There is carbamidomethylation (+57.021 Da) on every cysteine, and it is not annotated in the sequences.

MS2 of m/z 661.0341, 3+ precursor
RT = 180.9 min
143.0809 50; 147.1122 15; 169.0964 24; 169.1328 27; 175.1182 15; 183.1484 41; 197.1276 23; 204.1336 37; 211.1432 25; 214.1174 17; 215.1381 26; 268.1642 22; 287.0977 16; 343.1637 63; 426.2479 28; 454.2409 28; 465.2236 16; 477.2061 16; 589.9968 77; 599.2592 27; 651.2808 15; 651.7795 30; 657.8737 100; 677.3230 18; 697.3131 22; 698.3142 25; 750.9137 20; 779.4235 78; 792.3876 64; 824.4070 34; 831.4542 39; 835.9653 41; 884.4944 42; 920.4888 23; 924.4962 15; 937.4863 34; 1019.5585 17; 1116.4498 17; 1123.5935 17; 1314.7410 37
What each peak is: [(147.1122, "y1+"), (204.1336, "y2+"), (465.2236, "y5+"), (792.3876, "y8+"), (920.4888, "y9+"), (1019.5585, "y10+"), (1314.7410, "y13+"), (657.8737, "y13++"), (750.9137, "y14++"), (779.4235, "y15++"), (835.9653, "y16++"), (884.4944, "y17++"), (589.9968, "y17+++"), (143.0809, "b2+"), (214.1174, "b3+"), (677.3230, "y7-H2O+"), (169.0964, "internal AP"), (169.1328, "internal PV-CO"), (183.1484, "internal PL-CO"), (197.1276, "internal PV"), (211.1432, "internal PL"), (268.1642, "internal PLG"), (454.2409, "internal PLGW")]
Proposed peptides:
1) AAAPLGWPVVVKPVMSSSGK (prob. 99%)
Modified residues: none; Formula: C91H149N23O24S; Calculated monoisotopic mass: 1980.0867 Da; Mass error: -3.1 ppm; Matched intensity: 66%; Cleavages seen: 12 of 19; Stretches of unproven order: P8-V10, P13-M15

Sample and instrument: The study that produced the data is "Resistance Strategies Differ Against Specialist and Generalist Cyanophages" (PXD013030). Experimental condition: organism: Synechococcus; treatment: cyanophage infection. Protein cleavage by trypsin. Note that the data were acquired on Q Exactive with HCD fragmentation.